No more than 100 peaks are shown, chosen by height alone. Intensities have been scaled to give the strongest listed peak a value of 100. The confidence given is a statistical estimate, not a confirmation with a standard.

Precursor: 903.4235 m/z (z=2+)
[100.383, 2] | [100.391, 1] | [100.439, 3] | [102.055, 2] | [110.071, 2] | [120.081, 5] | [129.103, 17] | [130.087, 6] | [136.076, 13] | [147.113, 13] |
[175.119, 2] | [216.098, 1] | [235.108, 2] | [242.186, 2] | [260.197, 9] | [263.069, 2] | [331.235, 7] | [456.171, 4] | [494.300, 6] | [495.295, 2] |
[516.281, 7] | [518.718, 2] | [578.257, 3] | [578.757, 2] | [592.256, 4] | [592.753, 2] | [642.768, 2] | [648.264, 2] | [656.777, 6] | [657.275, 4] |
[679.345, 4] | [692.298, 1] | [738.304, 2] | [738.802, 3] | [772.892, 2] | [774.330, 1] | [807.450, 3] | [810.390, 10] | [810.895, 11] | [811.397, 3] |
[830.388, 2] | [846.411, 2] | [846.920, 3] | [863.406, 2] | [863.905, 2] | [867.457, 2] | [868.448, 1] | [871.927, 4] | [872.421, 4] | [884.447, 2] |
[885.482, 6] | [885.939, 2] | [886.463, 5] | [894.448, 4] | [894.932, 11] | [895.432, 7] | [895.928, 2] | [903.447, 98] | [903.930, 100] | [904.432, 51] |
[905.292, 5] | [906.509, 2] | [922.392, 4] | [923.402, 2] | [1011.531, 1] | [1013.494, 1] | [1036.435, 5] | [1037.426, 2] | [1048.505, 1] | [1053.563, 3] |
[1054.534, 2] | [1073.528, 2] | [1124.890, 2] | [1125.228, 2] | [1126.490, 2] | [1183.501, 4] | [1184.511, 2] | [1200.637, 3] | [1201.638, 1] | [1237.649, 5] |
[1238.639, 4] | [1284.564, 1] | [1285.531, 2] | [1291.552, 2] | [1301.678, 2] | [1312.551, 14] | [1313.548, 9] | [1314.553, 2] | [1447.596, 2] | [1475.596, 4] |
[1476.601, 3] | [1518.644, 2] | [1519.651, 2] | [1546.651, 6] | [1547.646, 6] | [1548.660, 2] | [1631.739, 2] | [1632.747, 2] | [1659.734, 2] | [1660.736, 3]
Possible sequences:
  ADAYRDTENFEYALK [99%]
Molecular formula: C80H116N20O28
Monoisotopic mass: 1804.8268 Da
Bond coverage: 10 of 14
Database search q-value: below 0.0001
Taxon: Methanococcus maripaludis
Stretches of unproven order: A1-D2, A3-D6
Peak labels: 129.103 (y1-H2O), 1312.551 (b11), 147.113 (y1), 136.076 (Y immonium), 810.895 (y13++ M+1), 810.390 (y13++), 1313.548 (b11 M+1), 260.197 (y2), 331.235 (y3), 1546.651 (b13), 494.300 (y4), 656.777 (b11++), 1547.646 (b13 M+1), 130.087 (y1-NH3), 1036.435 (b9), 120.081 (F immonium), 592.256 (b10++), 922.392 (b8), 657.275 (b11++ M+1), 1475.596 (b12), 1183.501 (b10), 811.397 (y13++ M+2), 1476.601 (b12 M+1), 738.802 (b12++ M+1), 1660.736 (b14 M+1), 1518.644 (a13), 1184.511 (b10 M+1), 1314.553 (b11 M+2), 518.718 (b9++), 648.264 (b11-NH3++), 1659.734 (b14), 923.402 (b8 M+1), 738.304 (b12++), 884.447 (y7), 1519.651 (a13 M+1), 592.753 (b10++ M+1), 102.055 (E immonium), 242.186 (y2-H2O), 1631.739 (a14), 1632.747 (a14 M+1), 235.108 (AY internal), 1548.660 (b13 M+2), 692.298 (b6), 1013.494 (y8)

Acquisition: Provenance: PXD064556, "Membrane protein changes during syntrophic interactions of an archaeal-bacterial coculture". Species listed for the study: Nitratidesulfovibrio vulgaris str. Hildenborough and Methanococcus maripaludis S2. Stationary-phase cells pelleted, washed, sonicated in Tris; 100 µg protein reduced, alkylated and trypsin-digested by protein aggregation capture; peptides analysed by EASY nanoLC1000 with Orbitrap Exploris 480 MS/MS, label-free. The sample was digested using trypsin. Fragmentation by HCD; spectra measured on Orbitrap Exploris 480.